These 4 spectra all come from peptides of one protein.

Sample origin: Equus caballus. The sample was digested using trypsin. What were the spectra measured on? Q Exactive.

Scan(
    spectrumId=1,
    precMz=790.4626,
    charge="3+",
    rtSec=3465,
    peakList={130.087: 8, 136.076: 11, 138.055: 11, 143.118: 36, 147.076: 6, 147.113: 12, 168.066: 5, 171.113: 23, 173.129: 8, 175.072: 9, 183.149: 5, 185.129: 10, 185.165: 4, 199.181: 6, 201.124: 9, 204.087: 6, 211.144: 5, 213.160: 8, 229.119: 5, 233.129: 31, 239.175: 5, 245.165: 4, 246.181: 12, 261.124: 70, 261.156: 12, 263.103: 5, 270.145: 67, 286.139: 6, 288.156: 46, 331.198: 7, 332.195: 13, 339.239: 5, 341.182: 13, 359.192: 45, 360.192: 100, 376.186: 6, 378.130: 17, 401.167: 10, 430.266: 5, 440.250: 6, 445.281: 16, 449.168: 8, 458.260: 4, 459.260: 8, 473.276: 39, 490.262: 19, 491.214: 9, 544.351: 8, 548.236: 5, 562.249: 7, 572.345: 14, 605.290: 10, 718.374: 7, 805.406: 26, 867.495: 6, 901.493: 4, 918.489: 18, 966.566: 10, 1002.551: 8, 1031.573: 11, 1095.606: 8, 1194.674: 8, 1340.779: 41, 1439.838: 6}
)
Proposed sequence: SSLAVPYVIVPLKTGLQEVEVK [0.99]
Peak identities:
ion	m/z
y1	147.113
y2	246.181
y8	901.493
y9	1002.551
y12	1340.779
y13	1439.838
b2	175.072
b3	288.156
b4	359.192
b5	458.260
b7	718.374
y1-17	130.087
b3-18	270.145
b4-18	341.182
b5-18	440.250
a2	147.076
a4	331.198
a5	430.266
PLK internal	339.239
VPY internal	360.192
VPYV internal	459.260
PYVI internal	473.276
PYVIV internal	572.345
imm(Y)	136.076

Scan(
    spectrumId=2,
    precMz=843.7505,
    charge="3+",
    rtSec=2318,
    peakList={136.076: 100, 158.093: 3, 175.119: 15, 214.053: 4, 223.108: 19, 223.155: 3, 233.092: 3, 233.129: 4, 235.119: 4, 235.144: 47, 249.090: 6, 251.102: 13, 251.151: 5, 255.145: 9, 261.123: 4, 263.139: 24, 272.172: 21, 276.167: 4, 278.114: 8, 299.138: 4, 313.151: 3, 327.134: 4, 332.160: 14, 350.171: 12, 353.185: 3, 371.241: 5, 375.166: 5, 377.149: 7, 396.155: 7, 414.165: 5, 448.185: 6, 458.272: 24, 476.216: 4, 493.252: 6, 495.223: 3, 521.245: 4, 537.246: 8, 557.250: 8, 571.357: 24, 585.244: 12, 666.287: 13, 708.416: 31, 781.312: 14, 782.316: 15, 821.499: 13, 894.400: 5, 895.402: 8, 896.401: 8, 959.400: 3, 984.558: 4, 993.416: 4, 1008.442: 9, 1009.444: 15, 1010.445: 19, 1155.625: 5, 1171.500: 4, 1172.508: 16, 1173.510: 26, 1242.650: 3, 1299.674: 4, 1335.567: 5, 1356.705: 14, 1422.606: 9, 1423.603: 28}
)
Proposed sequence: TM(ox)QAHPYNTLGGSGNYLHLSVPR [0.99]
Peak identities:
ion	m/z
y1	175.119
y2	272.172
y3	371.241
y4	458.272
y5	571.357
y6	708.416
y7	821.499
y8	984.558
y10	1155.625
y11	1242.650
y12	1299.674
y13	1356.705
b2	249.090
b3	377.149
b4	448.185
b5	585.244
b8	959.400
y1-17	158.093
y2-17	255.145
b3-64	313.151
b5-64	521.245
b8-64	895.402
a5	557.250
LH-28 internal	223.155
PY-28 internal	233.129
HP internal	235.119
LH internal	251.151
PY internal	261.123
YN internal	278.114
PYN internal	375.166
PYNT internal	476.216
imm(Y)	136.076
b8-64 isotope	896.401
Probably co-isolated: VYSYYNLDETC(cam)TR, charge 2, m/z 842.37; its peaks: b2 263.139, y2 276.167, b3 350.171, y4 537.246, y5 666.287, y6 781.312, y7 894.400, y8 1008.442, y9 1171.500

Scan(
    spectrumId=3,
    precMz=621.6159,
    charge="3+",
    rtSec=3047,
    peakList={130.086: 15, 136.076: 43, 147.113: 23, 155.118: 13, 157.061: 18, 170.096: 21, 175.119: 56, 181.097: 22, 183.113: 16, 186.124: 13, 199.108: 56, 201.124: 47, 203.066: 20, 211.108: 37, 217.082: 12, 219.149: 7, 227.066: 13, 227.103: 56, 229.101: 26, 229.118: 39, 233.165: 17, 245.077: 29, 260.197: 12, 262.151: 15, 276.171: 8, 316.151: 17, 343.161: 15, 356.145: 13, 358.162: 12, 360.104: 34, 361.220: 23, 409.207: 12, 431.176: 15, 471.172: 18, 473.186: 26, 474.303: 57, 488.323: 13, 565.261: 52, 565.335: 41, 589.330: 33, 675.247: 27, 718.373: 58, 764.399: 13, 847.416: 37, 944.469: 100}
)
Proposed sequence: SDLDEDIMPEEDIVSR [0.99]
Peak identities:
ion	m/z
y1	175.119
y2	262.151
y3	361.220
y4	474.303
y5	589.330
y6	718.373
y7	847.416
y8	944.469
b2	203.066
b3	316.151
b4	431.176
b6	675.247
PEE internal	356.145
LDE internal	358.162
DED internal	360.104
PEED internal	471.172
DLDE internal	473.186

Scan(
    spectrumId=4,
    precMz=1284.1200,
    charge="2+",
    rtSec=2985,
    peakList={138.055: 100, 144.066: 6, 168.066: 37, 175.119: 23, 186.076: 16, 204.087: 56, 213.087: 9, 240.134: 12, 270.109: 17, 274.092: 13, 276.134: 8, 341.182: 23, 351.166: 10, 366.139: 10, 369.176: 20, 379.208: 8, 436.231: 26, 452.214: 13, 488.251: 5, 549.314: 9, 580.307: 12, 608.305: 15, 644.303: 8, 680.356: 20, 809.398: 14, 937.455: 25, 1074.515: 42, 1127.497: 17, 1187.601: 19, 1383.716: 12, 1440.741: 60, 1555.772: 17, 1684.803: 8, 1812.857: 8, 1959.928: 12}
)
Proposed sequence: (pyro)-QKPDGVFQEDGPVIHQEMIGGFR [0.99]
Peak identities:
ion	m/z
y1	175.119
y3	379.208
y4	436.231
y5	549.314
y6	680.356
y7	809.398
y8	937.455
y9	1074.515
y10	1187.601
y12	1383.716
y13	1440.741
y14	1555.772
y15	1684.803
y16	1812.857
y17	1959.928
b2	240.134
b4	452.214
b6	608.305
b10	1127.497
a6	580.307
PD internal	213.087
PDG internal	270.109
FQ internal	276.134
KPD internal	341.182
PDGV internal	369.176
PDGVFQ internal	644.303

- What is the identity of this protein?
  Complement C3 (C3, A0A9L0RG95).